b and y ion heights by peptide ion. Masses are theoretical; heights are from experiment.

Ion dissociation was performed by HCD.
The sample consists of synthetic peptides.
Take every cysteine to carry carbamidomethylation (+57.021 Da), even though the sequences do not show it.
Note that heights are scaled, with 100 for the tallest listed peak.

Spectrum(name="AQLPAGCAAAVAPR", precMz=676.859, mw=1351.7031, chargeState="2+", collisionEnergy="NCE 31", peak_list={175.119: (18, "y1"), 200.103: (100, "b2"), 272.172: (7, "y2"), 313.187: (21, "b3"), 343.209: (11, "y3"), 442.277: (4, "y4"), 513.314: (6, "y5"), 520.769: (98, "y11^2+"), 577.311: (29, "y12^2+"), 584.352: (8, "y6"), 655.389: (8, "y7"), 815.419: (5, "y8"), 872.441: (25, "y9"), 943.478: (11, "y10"), 1040.531: (95, "y11"), 1153.615: (11, "y12")})

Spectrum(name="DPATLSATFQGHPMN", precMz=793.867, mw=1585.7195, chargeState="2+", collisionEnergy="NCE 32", peak_list={133.061: (56, "y1"), 213.087: (84, "b2"), 264.101: (7, "y2"), 284.124: (100, "b3"), 361.154: (62, "y3"), 385.172: (85, "b4"), 498.256: (15, "b5"), 555.234: (31, "y5"), 585.288: (20, "b6"), 683.293: (14, "y6"), 757.373: (9, "b8"), 830.361: (22, "y7"), 904.441: (6, "b9"), 931.409: (30, "y8"), 1002.446: (33, "y9"), 1089.478: (75, "y10"), 1202.562: (31, "y11"), 1303.610: (14, "y12")})

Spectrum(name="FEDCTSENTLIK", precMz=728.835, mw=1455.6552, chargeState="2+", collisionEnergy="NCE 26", peak_list={147.113: (25, "y1"), 260.197: (19, "y2"), 277.118: (84, "b2"), 373.281: (10, "y3"), 392.145: (42, "b3"), 453.251: (1, "y8^2+"), 474.329: (9, "y4"), 533.266: (7, "y9^2+"), 552.176: (10, "b4"), 588.372: (15, "y5"), 590.779: (10, "y10^2+"), 653.224: (4, "b5"), 655.301: (5, "y11^2+"), 717.414: (18, "y6"), 740.256: (1, "b6"), 804.446: (59, "y7"), 869.298: (2, "b7"), 905.494: (57, "y8"), 983.341: (1, "b8"), 1065.525: (31, "y9"), 1084.389: (2, "b9"), 1180.551: (100, "y10"), 1197.473: (3, "b10"), 1309.594: (8, "y11"), 1310.557: (5, "b11")})

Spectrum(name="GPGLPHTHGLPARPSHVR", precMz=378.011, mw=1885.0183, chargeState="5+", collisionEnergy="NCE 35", peak_list={155.081: (21, "b2"), 175.119: (32, "y1"), 212.103: (8, "b3"), 251.149: (1, "y6^3+"), 274.187: (7, "y2"), 307.179: (15, "y8^3+"), 399.206: (6, "b8^2+"), 409.567: (11, "y11^3+"), 411.246: (3, "y3"), 411.738: (16, "y7^2+"), 443.250: (3, "y12^3+"), 460.265: (100, "y8^2+"), 488.936: (9, "y13^3+"), 498.278: (2, "y4"), 516.807: (5, "y9^2+"), 521.287: (7, "y14^3+"), 545.317: (37, "y10^2+"), 595.331: (23, "y5"), 613.847: (28, "y11^2+"), 664.371: (36, "y12^2+"), 732.900: (6, "y13^2+")})

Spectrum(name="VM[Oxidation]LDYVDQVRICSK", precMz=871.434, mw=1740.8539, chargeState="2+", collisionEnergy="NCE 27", peak_list={147.113: (10, "y1"), 234.145: (23, "y2"), 247.111: (100, "b2"), 360.195: (25, "b3"), 394.175: (26, "y3"), 475.222: (65, "b4"), 507.260: (19, "y4"), 634.327: (31, "y10^2+"), 638.285: (28, "b5"), 663.361: (47, "y5"), 691.840: (20, "y11^2+"), 737.354: (12, "b6"), 748.382: (48, "y12^2+"), 762.429: (29, "y6"), 821.900: (57, "y13^2+"), 852.381: (21, "b7"), 890.488: (62, "y7"), 980.439: (13, "b8"), 1005.515: (96, "y8"), 1104.583: (82, "y9"), 1235.609: (16, "b10"), 1267.646: (79, "y10"), 1382.673: (58, "y11"), 1495.757: (79, "y12")})

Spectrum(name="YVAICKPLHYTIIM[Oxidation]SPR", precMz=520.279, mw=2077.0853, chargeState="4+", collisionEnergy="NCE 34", peak_list={175.119: (24, "y1"), 263.139: (64, "b2"), 272.172: (26, "y2"), 310.165: (14, "y5^2+"), 334.176: (41, "b3"), 359.204: (80, "y3"), 447.260: (5, "b4"), 506.239: (100, "y4"), 541.794: (12, "b9^2+"), 544.618: (8, "y13^3+"), 567.292: (25, "y9^2+"), 582.313: (7, "y14^3+"), 605.992: (20, "y15^3+"), 619.323: (60, "y5"), 623.326: (9, "b10^2+"), 623.834: (6, "y10^2+"), 639.015: (6, "y16^3+"), 672.361: (35, "y11^2+"), 673.850: (24, "b11^2+"), 730.392: (16, "b12^2+"), 732.407: (24, "y6"), 736.408: (23, "y12^2+"), 786.934: (7, "b13^2+"), 816.423: (51, "y13^2+"), 833.455: (43, "y7"), 872.966: (12, "y14^2+"), 908.484: (5, "y15^2+"), 996.518: (27, "y8"), 1082.582: (6, "b9"), 1343.714: (8, "y11")})

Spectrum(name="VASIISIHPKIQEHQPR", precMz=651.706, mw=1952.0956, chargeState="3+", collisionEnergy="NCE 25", peak_list={171.113: (27, "b2"), 175.119: (1, "y1"), 258.145: (16, "b3"), 272.172: (3, "y2"), 371.229: (8, "b4"), 400.230: (2, "y3"), 454.241: (2, "y7^2+"), 484.313: (3, "b5"), 518.288: (1, "y8^2+"), 537.289: (3, "y4"), 566.815: (20, "y9^2+"), 635.344: (24, "y10^2+"), 691.886: (10, "y11^2+"), 735.402: (72, "y12^2+"), 791.944: (94, "y13^2+"), 794.390: (2, "y6"), 821.488: (3, "b8"), 848.486: (20, "y14^2+"), 892.002: (100, "y15^2+"), 907.474: (2, "y7"), 927.521: (34, "y16^2+"), 1035.569: (1, "y8"), 1132.622: (11, "y9"), 1269.681: (2, "y10")})

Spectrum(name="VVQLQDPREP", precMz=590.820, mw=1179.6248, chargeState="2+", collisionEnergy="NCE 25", peak_list={199.144: (23, "b2"), 327.203: (61, "b3"), 440.287: (17, "b4"), 491.751: (62, "y8^2+"), 498.267: (100, "y4"), 533.288: (11, "b9^2+"), 613.294: (43, "y5"), 683.372: (21, "b6"), 741.353: (55, "y6"), 854.437: (61, "y7"), 982.495: (37, "y8")})

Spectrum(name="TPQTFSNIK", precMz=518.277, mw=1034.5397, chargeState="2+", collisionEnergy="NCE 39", peak_list={147.113: (95, "y1"), 199.108: (46, "b2"), 260.197: (37, "y2"), 304.674: (5, "y5^2+"), 327.166: (31, "b3"), 374.240: (26, "y3"), 428.214: (13, "b4"), 461.272: (71, "y4"), 467.753: (59, "y8^2+"), 575.282: (4, "b5"), 608.340: (53, "y5"), 662.314: (4, "b6"), 709.388: (100, "y6"), 776.357: (3, "b7"), 837.446: (50, "y7"), 934.499: (9, "y8")})

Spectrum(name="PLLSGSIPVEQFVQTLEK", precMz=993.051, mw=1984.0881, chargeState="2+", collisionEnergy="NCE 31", peak_list={147.113: (5, "y1"), 211.144: (55, "b2"), 324.228: (26, "b3"), 411.260: (24, "b4"), 992.541: (9, "y8"), 993.562: (100, "b10"), 1574.842: (6, "y14"), 1661.875: (11, "y15"), 1774.958: (5, "y16")})